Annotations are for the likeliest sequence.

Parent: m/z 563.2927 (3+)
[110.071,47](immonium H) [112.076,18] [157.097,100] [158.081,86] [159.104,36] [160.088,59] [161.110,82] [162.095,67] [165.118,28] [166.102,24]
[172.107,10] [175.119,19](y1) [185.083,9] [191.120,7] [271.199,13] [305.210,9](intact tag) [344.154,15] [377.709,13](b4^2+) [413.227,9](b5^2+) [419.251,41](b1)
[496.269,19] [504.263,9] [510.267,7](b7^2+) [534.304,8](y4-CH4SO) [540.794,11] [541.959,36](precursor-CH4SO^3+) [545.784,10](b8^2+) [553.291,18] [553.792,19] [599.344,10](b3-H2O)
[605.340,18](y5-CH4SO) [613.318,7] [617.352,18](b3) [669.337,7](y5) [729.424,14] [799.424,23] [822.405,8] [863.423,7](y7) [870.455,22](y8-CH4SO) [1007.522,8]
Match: [iTRAQ8plex]-NPTHAGHAYLM[Oxidation]R, probability 0.99
Mods: an iTRAQ 8-plex tag on the N-terminus and oxidation on M11 | Theoretical neutral mass: 1686.8567 Da | Matched intensity: 29% | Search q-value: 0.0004 | From protein: Uncharacterized protein (PHATRDRAFT_19901, B7FXQ3) | Precursor neutral mass: 1686.856 Da | Residues the ladder does not order: P2-T3, G6-H7, Y9-M11

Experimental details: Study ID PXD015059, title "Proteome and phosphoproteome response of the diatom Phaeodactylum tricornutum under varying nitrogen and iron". Sampled organism(s): Phaeodactylum tricornutum. The sample: material: cells. The peptides result from digestion with trypsin. Instrument used: LTQ Orbitrap Velos.